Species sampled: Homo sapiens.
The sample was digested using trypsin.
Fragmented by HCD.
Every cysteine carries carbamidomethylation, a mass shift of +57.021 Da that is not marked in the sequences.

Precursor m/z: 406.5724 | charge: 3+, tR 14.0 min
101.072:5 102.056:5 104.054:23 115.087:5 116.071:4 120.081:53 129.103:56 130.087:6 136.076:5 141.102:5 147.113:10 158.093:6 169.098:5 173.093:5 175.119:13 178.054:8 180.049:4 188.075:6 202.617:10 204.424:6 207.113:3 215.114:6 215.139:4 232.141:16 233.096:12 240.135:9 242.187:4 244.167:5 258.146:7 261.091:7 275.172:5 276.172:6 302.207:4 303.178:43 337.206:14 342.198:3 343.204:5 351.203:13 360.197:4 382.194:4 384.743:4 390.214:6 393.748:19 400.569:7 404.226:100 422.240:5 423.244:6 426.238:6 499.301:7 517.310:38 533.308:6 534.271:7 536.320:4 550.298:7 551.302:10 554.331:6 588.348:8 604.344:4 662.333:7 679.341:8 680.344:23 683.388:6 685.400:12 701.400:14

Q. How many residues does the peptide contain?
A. 11 amino acid residues.

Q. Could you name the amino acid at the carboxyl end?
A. R, arginine.

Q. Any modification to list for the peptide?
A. No.

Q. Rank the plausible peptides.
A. FKKEPALTAGR - firm, 98%

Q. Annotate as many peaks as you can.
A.
102.056 imm(E)
120.081 imm(F)
141.102 internal-PA-CO
158.093 y1-NH3+
169.098 internal-PA
173.093 internal-TA
175.119 y1+
202.617 y4++
215.114 y2-NH3+
215.139 internal-LT
232.141 y2+
240.135 internal-KE-H2O
258.146 internal-KE
276.172 b2+
303.178 y3+
342.198 b6-H2O++
343.204 y7++
351.203 b6++
400.569 p-H2O+++
404.226 y4+
426.238 internal-KEPA
499.301 y5-H2O+
517.310 y5+
533.308 b4+
588.348 y6+
683.388 b6-H2O+
685.400 y7+
701.400 b6+

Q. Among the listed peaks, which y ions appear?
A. y1, y2, y3, y4, y5, y6 and y7.

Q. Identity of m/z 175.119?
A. The signal at m/z 175.119 corresponds to y1+, namely the last residue (R), charge 1+.

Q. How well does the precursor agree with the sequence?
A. The expected m/z is 406.5715, making the error +2.1 ppm.

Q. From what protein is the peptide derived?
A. Interferon regulatory factor 2-binding protein 2 (IRF2BP2, Q7Z5L9), residues 325 to 335.